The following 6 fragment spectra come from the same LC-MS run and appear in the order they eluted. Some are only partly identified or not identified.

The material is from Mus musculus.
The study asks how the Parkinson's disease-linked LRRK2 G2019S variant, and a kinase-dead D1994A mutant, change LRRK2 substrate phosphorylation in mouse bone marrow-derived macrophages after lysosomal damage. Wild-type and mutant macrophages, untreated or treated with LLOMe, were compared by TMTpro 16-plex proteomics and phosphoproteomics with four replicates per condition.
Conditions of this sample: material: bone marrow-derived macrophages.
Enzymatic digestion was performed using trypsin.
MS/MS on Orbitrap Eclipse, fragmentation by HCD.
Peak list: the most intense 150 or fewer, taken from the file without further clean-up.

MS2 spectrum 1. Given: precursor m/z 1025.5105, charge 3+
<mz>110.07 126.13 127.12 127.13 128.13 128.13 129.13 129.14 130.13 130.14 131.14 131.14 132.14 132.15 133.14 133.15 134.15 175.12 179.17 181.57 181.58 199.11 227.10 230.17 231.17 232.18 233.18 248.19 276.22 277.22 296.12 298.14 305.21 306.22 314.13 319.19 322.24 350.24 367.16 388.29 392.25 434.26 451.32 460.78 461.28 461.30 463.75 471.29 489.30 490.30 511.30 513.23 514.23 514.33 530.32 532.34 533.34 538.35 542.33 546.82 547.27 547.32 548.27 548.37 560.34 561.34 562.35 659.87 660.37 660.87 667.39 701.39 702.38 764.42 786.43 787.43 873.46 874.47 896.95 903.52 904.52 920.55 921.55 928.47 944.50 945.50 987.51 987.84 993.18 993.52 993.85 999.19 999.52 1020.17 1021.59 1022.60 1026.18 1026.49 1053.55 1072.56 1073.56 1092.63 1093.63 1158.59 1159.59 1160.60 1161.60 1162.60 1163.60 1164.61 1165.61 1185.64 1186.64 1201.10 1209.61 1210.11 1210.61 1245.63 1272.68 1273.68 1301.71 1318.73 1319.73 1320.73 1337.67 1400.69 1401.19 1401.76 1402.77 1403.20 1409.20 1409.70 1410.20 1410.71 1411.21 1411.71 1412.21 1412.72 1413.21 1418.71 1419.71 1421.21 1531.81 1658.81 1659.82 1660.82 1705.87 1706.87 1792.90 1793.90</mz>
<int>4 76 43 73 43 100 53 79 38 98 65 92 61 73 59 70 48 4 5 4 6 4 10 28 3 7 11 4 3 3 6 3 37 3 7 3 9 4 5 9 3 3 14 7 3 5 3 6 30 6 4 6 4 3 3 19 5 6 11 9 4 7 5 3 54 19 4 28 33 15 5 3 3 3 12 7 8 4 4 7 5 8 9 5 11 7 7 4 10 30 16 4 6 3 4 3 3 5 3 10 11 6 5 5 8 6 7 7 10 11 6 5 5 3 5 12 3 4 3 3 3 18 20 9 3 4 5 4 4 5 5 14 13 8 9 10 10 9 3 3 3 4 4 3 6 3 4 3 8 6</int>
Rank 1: [+304.2071]-PSAPESAQLSSSET[+79.9663]PEATPRESK[+304.2071]
ID confidence: probable
Next best: n/a
Error: -0.2 ppm
Ion assignments:
451.32 → y1
538.35 → y2
667.39 → y3
920.55 → y5
460.78 → y5^2
1021.59 → y6
511.30 → y6^2
1092.63 → y7
546.82 → y7^2
1318.73 → y9
659.87 → y9^2
489.30 → b2
560.34 → b3
786.43 → b5
873.46 → b6
944.50 → b7
1072.56 → b8
1185.64 → b9
1272.68 → b10
903.52 → y5-NH3
1301.71 → y9-NH3
1401.76 → y10-H3PO4
701.39 → y10-H3PO4^2
471.29 → b2-H2O
542.33 → b3-H2O
1658.81 → b14-H3PO4
461.30 → a2
532.34 → a3
296.12 → int PES-H2O
298.14 → int APE
314.13 → int PES
513.23 → int PESAQ
305.21 → whole tag
126.13 → reporter ion
127.12 → reporter ion
127.13 → reporter ion
128.13 → reporter ion
128.13 → reporter ion
129.13 → reporter ion
129.14 → reporter ion
130.13 → reporter ion
130.14 → reporter ion
131.14 → reporter ion
131.14 → reporter ion
132.14 → reporter ion
132.15 → reporter ion
133.14 → reporter ion
133.15 → reporter ion
134.15 → reporter ion
306.22 → whole tag iso1
461.28 → y5^2 iso1
490.30 → b2 iso1
514.23 → int PESAQ iso1
533.34 → a3 iso1
547.32 → y7^2 iso1
561.34 → b3 iso1
562.35 → b3 iso2
660.37 → y9^2 iso1
660.87 → y9^2 iso2
787.43 → b5 iso1
874.47 → b6 iso1
904.52 → y5-NH3 iso1
921.55 → y5 iso1
945.50 → b7 iso1
1022.60 → y6 iso1
1073.56 → b8 iso1
1093.63 → y7 iso1
1186.64 → b9 iso1
1273.68 → b10 iso1
1319.73 → y9 iso1
1320.73 → y9 iso2
1402.77 → y10-H3PO4 iso1

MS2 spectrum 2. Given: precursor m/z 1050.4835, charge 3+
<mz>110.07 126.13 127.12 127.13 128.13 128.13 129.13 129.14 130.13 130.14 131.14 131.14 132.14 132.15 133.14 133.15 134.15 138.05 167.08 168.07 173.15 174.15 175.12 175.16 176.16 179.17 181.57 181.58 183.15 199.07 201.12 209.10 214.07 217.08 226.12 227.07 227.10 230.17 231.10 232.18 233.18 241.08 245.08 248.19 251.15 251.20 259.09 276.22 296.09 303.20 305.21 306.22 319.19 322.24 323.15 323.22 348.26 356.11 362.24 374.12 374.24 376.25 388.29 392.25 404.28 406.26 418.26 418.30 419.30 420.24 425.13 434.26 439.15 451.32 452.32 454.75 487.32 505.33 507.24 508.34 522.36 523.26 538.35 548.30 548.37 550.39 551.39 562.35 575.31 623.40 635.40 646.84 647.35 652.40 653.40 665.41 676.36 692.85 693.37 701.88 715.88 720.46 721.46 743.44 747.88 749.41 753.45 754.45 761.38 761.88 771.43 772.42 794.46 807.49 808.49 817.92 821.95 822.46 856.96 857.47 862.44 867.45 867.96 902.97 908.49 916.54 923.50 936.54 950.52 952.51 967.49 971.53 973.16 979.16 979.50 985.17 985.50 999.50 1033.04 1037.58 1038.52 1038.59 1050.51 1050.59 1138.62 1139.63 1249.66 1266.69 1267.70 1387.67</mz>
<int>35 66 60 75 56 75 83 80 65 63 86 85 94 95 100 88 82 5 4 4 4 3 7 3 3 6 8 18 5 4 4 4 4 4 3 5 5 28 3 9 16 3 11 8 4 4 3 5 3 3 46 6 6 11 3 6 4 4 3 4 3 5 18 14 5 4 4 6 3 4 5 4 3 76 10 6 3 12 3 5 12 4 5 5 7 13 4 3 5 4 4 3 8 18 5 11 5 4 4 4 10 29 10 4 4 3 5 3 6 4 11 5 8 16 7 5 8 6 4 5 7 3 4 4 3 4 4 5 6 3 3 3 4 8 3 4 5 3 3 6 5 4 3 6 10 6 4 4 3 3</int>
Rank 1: [+304.2071]-SLFTS[+79.9663]QS[+79.9663]SGEGEAHQTTESPTAK[+304.2071] picked at isotope +1
ID confidence: possible
Next best: [+304.2071]-SLFTS[+79.9663]QSS[+79.9663]GEGEAHQTTESPTAK[+304.2071] picked at isotope +1 - unlikely; [+304.2071]-SLFTSQS[+79.9663]S[+79.9663]GEGEAHQTTESPTAK[+304.2071] picked at isotope +1 - unlikely
The peaks do not settle the modification site.
Ion assignments, taking the likeliest candidate:
451.32 → y1
522.36 → y2
623.40 → y3
720.46 → y4
807.49 → y5
936.54 → y6
1037.58 → y7
1138.62 → y8
1266.69 → y9
392.25 → b1
505.33 → b2
652.40 → b3
753.45 → b4
303.20 → y3-H2O^2
1249.66 → y9-NH3
693.37 → y10-H2O^2
487.32 → b2-H2O
950.52 → b6-H3PO4
110.07 → imm(H)
305.21 → whole tag
126.13 → reporter ion
127.12 → reporter ion
127.13 → reporter ion
128.13 → reporter ion
128.13 → reporter ion
129.13 → reporter ion
129.14 → reporter ion
130.13 → reporter ion
130.14 → reporter ion
131.14 → reporter ion
131.14 → reporter ion
132.14 → reporter ion
132.15 → reporter ion
133.14 → reporter ion
133.15 → reporter ion
134.15 → reporter ion
306.22 → whole tag iso1
452.32 → y1 iso1
653.40 → b3 iso1
721.46 → y4 iso1
754.45 → b4 iso1
808.49 → y5 iso1
1139.63 → y8 iso1

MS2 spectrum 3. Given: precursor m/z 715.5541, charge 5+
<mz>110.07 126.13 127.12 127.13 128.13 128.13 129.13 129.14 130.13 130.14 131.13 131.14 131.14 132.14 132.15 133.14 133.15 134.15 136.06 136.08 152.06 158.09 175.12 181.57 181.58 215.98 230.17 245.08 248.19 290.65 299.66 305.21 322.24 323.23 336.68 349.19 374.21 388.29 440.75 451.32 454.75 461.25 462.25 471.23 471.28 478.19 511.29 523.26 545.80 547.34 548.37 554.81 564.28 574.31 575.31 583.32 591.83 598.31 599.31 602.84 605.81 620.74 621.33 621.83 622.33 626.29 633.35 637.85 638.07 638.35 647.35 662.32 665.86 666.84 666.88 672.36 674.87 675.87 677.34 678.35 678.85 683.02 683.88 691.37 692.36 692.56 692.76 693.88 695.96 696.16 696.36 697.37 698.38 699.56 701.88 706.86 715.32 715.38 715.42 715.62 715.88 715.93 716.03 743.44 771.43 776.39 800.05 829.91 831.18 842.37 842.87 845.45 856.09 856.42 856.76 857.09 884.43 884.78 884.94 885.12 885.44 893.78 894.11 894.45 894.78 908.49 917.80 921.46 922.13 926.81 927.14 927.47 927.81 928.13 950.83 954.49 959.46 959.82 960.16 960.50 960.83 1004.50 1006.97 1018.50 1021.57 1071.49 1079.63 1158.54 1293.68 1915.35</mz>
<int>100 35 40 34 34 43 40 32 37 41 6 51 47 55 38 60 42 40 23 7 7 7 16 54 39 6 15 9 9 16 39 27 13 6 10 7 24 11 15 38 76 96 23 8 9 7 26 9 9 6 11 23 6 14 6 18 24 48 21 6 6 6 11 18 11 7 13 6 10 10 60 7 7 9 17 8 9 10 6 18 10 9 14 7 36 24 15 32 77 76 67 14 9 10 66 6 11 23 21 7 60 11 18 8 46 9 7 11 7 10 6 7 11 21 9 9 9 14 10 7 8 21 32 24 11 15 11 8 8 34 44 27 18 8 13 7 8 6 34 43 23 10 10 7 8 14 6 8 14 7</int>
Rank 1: [+304.2071]-THELRQGDNIS[+79.9663]DDEDEVRVALVVHSGAAR picked at isotope +1
ID confidence: probable
Next best: n/a
Ion assignments:
175.12 → y1
374.21 → y4
461.25 → y5
598.31 → y6
299.66 → y6^2
697.37 → y7
349.19 → y7^2
1079.63 → y11
672.36 → b3
336.68 → b3^2
471.28 → b5^2
621.33 → b8^2
678.35 → b9^2
959.46 → b22^3
158.09 → y1-NH3
290.65 → y6-H2O^2
845.45 → y16-H2O^2
554.81 → b7-H2O^2
884.43 → b13-H3PO4^2
110.07 → imm(H)
305.21 → whole tag
126.13 → reporter ion
127.12 → reporter ion
127.13 → reporter ion
128.13 → reporter ion
128.13 → reporter ion
129.13 → reporter ion
129.14 → reporter ion
130.13 → reporter ion
130.14 → reporter ion
131.13 → reporter ion
131.14 → reporter ion
131.14 → reporter ion
132.14 → reporter ion
132.15 → reporter ion
133.14 → reporter ion
133.15 → reporter ion
134.15 → reporter ion
462.25 → y5 iso1
599.31 → y6 iso1
621.83 → b8^2 iso1
622.33 → b8^2 iso2
678.85 → b9^2 iso1
698.38 → y7 iso1
884.94 → b13-H3PO4^2 iso1
885.44 → b13-H3PO4^2 iso2

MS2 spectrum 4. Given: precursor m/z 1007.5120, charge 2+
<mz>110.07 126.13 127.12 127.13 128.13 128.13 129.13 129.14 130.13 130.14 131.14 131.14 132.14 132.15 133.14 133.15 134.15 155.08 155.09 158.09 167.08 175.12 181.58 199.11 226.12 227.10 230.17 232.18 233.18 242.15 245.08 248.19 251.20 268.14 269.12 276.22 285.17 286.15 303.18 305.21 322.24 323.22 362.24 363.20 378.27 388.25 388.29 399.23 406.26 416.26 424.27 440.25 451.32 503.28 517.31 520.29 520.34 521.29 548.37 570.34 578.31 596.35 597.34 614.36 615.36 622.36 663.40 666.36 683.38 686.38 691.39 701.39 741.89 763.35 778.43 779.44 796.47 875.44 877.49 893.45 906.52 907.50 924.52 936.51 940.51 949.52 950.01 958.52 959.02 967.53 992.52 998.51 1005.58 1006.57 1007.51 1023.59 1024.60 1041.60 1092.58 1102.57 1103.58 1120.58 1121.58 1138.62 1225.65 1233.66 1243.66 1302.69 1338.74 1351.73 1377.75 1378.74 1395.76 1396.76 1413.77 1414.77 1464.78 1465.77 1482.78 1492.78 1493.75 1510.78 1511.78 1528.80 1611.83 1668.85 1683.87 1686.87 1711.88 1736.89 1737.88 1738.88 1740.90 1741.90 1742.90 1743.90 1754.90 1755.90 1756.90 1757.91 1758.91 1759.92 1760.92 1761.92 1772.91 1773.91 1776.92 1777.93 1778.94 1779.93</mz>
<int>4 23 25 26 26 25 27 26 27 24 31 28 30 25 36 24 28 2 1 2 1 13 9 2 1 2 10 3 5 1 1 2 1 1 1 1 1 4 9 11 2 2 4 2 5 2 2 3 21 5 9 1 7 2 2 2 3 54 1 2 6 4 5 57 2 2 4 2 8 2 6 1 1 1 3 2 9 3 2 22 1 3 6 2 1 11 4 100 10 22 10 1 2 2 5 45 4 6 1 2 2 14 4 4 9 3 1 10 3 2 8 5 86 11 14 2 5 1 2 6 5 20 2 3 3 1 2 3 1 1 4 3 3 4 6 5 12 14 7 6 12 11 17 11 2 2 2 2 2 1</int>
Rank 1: [+304.2071]-TN[+0.9840]GIS[+79.9663]DVQISPTLQR
ID confidence: probable
Next best: n/a
Error: -0.5 ppm
Ion assignments:
175.12 → y1
303.18 → y2
416.26 → y3
517.31 → y4
614.36 → y5
701.39 → y6
1041.60 → y9
406.26 → b1
521.29 → b2
578.31 → b3
691.39 → b4
158.09 → y1-NH3
285.17 → y2-H2O
286.15 → y2-NH3
399.23 → y3-NH3
596.35 → y5-H2O
597.34 → y5-NH3
683.38 → y6-H2O
796.47 → y7-H2O
924.52 → y8-H2O
1023.59 → y9-H2O
1138.62 → y10-H2O
1225.65 → y11-H3PO4
1338.74 → y12-H3PO4
1395.76 → y13-H3PO4
1510.78 → y14-H3PO4
503.28 → b2-H2O
875.44 → b6-H3PO4
1102.57 → b8-H3PO4
1302.69 → b10-H3PO4
378.27 → a1
663.40 → a4
958.52 → precursor-H3PO4^2
998.51 → precursor-H2O^2
1007.51 → precursor^2
199.11 → int PT
242.15 → int QI
440.25 → int PTLQ
305.21 → whole tag
126.13 → reporter ion
127.12 → reporter ion
127.13 → reporter ion
128.13 → reporter ion
128.13 → reporter ion
129.13 → reporter ion
129.14 → reporter ion
130.13 → reporter ion
130.14 → reporter ion
131.14 → reporter ion
131.14 → reporter ion
132.14 → reporter ion
132.15 → reporter ion
133.14 → reporter ion
133.15 → reporter ion
134.15 → reporter ion
615.36 → y5 iso1
959.02 → precursor-H3PO4^2 iso1
1024.60 → y9-H2O iso1
1103.58 → b8-H3PO4 iso1
1396.76 → y13-H3PO4 iso1
1511.78 → y14-H3PO4 iso1

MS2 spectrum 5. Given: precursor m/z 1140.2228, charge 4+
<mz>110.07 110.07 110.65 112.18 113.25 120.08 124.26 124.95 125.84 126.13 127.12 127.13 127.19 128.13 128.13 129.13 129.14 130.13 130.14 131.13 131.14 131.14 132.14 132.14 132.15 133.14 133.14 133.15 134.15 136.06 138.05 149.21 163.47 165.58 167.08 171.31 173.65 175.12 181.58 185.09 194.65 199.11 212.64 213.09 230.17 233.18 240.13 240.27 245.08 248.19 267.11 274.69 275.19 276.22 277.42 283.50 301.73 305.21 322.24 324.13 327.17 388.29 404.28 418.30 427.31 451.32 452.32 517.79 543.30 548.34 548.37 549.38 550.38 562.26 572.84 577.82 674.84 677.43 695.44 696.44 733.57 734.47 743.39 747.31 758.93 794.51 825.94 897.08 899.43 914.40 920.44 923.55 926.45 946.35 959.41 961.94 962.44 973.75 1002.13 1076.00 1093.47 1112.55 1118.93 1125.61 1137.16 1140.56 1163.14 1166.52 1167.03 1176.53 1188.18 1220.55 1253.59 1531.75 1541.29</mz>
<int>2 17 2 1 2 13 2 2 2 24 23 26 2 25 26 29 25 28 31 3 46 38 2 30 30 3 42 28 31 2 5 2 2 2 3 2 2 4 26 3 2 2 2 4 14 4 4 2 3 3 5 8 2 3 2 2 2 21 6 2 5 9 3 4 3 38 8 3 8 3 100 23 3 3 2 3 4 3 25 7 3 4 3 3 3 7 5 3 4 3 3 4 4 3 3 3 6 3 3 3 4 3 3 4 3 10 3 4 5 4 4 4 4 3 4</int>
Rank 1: [+304.2071]-M[+15.9949]QNIARDS[+79.9663]ENS[+79.9663]S[+79.9663]EEEFFDAHEGFSDSDEVFPK[+304.2071]
ID confidence: likely
Next best: n/a
Ion assignments:
451.32 → y1
548.37 → y2
274.69 → y2^2
695.44 → y3
794.51 → y4
923.55 → y5
1125.61 → y7
1531.75 → y11
899.43 → y13^2
517.79 → b6^2
677.43 → y3-H2O
245.08 → int DE
267.11 → int HE
324.13 → int DAH
110.07 → imm(H)
120.08 → imm(F)
305.21 → whole tag
126.13 → reporter ion
127.12 → reporter ion
127.13 → reporter ion
128.13 → reporter ion
128.13 → reporter ion
129.13 → reporter ion
129.14 → reporter ion
130.13 → reporter ion
130.14 → reporter ion
131.13 → reporter ion
131.14 → reporter ion
131.14 → reporter ion
132.14 → reporter ion
132.14 → reporter ion
132.15 → reporter ion
133.14 → reporter ion
133.14 → reporter ion
133.15 → reporter ion
134.15 → reporter ion
275.19 → y2^2 iso1
452.32 → y1 iso1
549.38 → y2 iso1
550.38 → y2 iso2
696.44 → y3 iso1

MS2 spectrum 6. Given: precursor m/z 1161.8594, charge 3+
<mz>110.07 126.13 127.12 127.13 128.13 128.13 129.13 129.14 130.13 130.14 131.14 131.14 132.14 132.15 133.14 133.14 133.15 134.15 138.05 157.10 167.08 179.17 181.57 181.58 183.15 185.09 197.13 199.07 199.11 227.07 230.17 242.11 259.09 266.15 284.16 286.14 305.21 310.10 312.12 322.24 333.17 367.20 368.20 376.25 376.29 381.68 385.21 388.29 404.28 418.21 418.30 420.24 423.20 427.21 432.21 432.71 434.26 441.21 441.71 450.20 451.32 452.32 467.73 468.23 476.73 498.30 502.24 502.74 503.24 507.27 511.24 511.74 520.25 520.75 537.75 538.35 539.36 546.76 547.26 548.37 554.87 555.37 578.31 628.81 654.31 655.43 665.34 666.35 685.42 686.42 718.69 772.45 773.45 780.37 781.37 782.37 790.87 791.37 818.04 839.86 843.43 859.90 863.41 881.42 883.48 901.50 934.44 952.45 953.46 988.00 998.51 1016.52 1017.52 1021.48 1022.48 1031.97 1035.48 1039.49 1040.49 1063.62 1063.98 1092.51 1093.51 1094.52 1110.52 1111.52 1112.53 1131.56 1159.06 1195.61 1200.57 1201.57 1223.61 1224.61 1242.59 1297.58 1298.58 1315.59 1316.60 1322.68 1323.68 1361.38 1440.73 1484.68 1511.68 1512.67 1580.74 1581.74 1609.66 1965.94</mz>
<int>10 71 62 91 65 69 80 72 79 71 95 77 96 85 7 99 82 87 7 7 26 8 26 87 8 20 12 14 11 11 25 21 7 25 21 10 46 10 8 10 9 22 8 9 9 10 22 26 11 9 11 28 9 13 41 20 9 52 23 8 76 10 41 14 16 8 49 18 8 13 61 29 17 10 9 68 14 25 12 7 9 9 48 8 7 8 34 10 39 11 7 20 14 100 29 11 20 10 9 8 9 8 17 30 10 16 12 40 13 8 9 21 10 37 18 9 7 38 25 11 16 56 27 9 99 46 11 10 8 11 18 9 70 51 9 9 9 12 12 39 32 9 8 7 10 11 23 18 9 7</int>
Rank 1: [+304.2071]-DSASDTASAIVPSVTPS[+79.9663]VDS[+79.9663]DDESFSK[+304.2071] picked at isotope +1
ID confidence: possible
Next best: [+304.2071]-DSASDTASAIVPSVT[+79.9663]PSVDS[+79.9663]DDESFSK[+304.2071] picked at isotope +1 - unlikely; [+304.2071]-DSASDTASAIVPS[+79.9663]VTPSVDS[+79.9663]DDESFSK[+304.2071] picked at isotope +1 - unlikely
The peaks do not settle the modification site.
Ion assignments, taking the likeliest candidate:
451.32 → y1
538.35 → y2
685.42 → y3
772.45 → y4
901.50 → y5
1016.52 → y6
1131.56 → y7
420.24 → b1
507.27 → b2
578.31 → b3
665.34 → b4
780.37 → b5
881.42 → b6
952.45 → b7
1039.49 → b8
1110.52 → b9
1223.61 → b10
1322.68 → b11
883.48 → y5-H2O
998.51 → y6-H2O
1200.57 → y8-H3PO4
1315.59 → y9-H3PO4
839.86 → y12-H3PO4^2
1031.97 → y16-H3PO4^2
863.41 → b6-H2O
934.44 → b7-H2O
1021.48 → b8-H2O
1092.51 → b9-H2O
1195.61 → a10
157.10 → int PS-CO
167.08 → int PS-H2O
185.09 → int PS
197.13 → int VP
199.11 → int TP
266.15 → int VPS-H2O
284.16 → int VPS
385.21 → int PSVT
305.21 → whole tag
126.13 → reporter ion
127.12 → reporter ion
127.13 → reporter ion
128.13 → reporter ion
128.13 → reporter ion
129.13 → reporter ion
129.14 → reporter ion
130.13 → reporter ion
130.14 → reporter ion
131.14 → reporter ion
131.14 → reporter ion
132.14 → reporter ion
132.15 → reporter ion
133.14 → reporter ion
133.14 → reporter ion
133.15 → reporter ion
134.15 → reporter ion
452.32 → y1 iso1
539.36 → y2 iso1
666.35 → b4 iso1
686.42 → y3 iso1
773.45 → y4 iso1
781.37 → b5 iso1
782.37 → b5 iso2
953.46 → b7 iso1
1017.52 → y6 iso1
1022.48 → b8-H2O iso1
1040.49 → b8 iso1
1093.51 → b9-H2O iso1
1094.52 → b9-H2O iso2
1111.52 → b9 iso1
1112.53 → b9 iso2
1201.57 → y8-H3PO4 iso1
1224.61 → b10 iso1
1316.60 → y9-H3PO4 iso1
1323.68 → b11 iso1